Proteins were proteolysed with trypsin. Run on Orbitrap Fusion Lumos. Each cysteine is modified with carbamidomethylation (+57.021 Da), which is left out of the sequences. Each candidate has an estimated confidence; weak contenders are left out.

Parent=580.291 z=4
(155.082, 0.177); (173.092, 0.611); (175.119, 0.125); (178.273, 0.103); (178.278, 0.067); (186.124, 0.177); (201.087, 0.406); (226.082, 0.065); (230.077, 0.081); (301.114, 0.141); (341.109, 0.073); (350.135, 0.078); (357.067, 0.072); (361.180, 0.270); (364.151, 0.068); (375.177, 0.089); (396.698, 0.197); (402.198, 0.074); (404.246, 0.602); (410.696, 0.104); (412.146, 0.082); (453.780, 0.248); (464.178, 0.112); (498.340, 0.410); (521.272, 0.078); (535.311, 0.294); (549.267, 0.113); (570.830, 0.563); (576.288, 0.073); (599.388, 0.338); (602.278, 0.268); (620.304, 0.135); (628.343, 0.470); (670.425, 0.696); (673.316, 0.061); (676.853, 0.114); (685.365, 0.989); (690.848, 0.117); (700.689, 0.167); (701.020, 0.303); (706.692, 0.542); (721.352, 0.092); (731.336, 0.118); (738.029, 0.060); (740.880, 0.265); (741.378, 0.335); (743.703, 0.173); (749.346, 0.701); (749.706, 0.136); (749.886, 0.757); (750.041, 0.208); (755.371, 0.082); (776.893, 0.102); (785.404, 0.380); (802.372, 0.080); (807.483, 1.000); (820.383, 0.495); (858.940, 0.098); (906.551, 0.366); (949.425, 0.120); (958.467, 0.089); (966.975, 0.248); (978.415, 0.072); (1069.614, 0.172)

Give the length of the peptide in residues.
21 residues long.

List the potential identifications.
AEGKSEFAENDAYVHATPLIR
How sure: confident

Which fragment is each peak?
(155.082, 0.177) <n/a>; (173.092, 0.611) <a2+>; (175.119, 0.125) <y1+>; (178.273, 0.103) <n/a>; (178.278, 0.067) <n/a>; (186.124, 0.177) <int GK>; (201.087, 0.406) <b2+>; (226.082, 0.065) <n/a>; (230.077, 0.081) <int ND>; (301.114, 0.141) <int NDA>; (341.109, 0.073) <n/a>; (350.135, 0.078) <int DAY>; (357.067, 0.072) <n/a>; (361.180, 0.270) <n/a>; (364.151, 0.068) <int SEF>; (375.177, 0.089) <b7++>; (396.698, 0.197) <n/a>; (402.198, 0.074) <int EGKS>; (404.246, 0.602) <y7++>; (410.696, 0.104) <b8++>; (412.146, 0.082) <n/a>; (453.780, 0.248) <y8++>; (464.178, 0.112) <int NDAY>; (498.340, 0.410) <y4+>; (521.272, 0.078) <n/a>; (535.311, 0.294) <y9++>; (549.267, 0.113) <n/a>; (570.830, 0.563) <y10++>; (576.288, 0.073) <n/a>; (599.388, 0.338) <y5+>; (602.278, 0.268) <b6+>; (620.304, 0.135) <n/a>; (628.343, 0.470) <y11++>; (670.425, 0.696) <y6+>; (673.316, 0.061) <n/a>; (676.853, 0.114) <y12-NH3++>; (685.365, 0.989) <y12++>; (690.848, 0.117) <n/a>; (700.689, 0.167) <n/a>; (701.020, 0.303) <n/a>; (706.692, 0.542) <y19+++>; (721.352, 0.092) <a7+>; (731.336, 0.118) <b7-H2O+>; (738.029, 0.060) <n/a>; (740.880, 0.265) <y13-H2O++>; (741.378, 0.335) <y13-NH3++>; (743.703, 0.173) <n/a>; (749.346, 0.701) <b7+>; (749.706, 0.136) <y20+++>; (749.886, 0.757) <y13++>; (750.041, 0.208) <y20+++ isotope>; (755.371, 0.082) <n/a>; (776.893, 0.102) <y14-NH3++>; (785.404, 0.380) <y14++>; (802.372, 0.080) <b8-H2O+>; (807.483, 1.000) <y7+>; (820.383, 0.495) <b8+>; (858.940, 0.098) <y15++>; (906.551, 0.366) <y8+>; (949.425, 0.120) <b9+>; (958.467, 0.089) <y17-NH3++>; (966.975, 0.248) <y17++>; (978.415, 0.072) <n/a>; (1069.614, 0.172) <y9+>

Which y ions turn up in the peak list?
y1, y4, y5, y6, y7, y8, y9, y10, y11, y12, y13, y14, y15, y17, y19 and y20.

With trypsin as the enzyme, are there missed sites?
Yes: after K4 (1 in all).

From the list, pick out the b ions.
b2, b6, b7, b8 and b9.

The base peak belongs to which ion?
The peak at m/z 807.483 belongs to y7+, i.e. the last 7 residues (HATPLIR), charge 1+.